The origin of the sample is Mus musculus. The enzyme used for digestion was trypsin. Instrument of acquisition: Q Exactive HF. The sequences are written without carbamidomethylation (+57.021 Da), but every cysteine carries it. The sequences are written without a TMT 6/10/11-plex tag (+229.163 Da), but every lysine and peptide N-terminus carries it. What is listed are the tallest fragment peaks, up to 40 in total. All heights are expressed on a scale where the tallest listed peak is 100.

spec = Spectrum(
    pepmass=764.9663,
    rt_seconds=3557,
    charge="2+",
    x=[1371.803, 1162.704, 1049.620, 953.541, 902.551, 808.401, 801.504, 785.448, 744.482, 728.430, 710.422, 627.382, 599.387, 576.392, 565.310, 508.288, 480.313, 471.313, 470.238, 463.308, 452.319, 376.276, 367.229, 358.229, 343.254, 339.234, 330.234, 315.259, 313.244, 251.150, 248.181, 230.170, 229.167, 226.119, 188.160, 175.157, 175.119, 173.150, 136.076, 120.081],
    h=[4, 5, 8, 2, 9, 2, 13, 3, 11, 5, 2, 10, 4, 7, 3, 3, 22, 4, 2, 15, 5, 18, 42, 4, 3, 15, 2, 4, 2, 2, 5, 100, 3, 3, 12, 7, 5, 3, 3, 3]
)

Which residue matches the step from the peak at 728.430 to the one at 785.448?
A gap of 57.018 fits glycine (G), residue mass 57.021.

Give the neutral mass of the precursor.
Take the m/z, subtract 1.00728, multiply what remains by 2, and you get 1527.918 Da.

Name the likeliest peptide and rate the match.
  HLFTGPALSK (prob. 99%)

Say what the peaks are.
376.276 -> y1, 463.308 -> y2, 576.392 -> y3, 744.482 -> y5, 801.504 -> y6, 902.551 -> y7, 1049.620 -> y8, 1162.704 -> y9, 367.229 -> b1, 480.313 -> b2, 627.382 -> b3, 728.430 -> b4, 785.448 -> b5, 953.541 -> b7, 710.422 -> b4-H2O, 339.234 -> a1, 452.319 -> a2, 599.387 -> a3, 226.119 -> internal GPA, 120.081 -> Imm-F, 230.170 -> cleaved tag

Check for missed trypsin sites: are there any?
No site was missed.

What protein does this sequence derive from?
Fumarylacetoacetase (Fah, P35505), residues 48 to 57.

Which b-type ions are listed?
b1, b2, b3, b4, b5 and b7.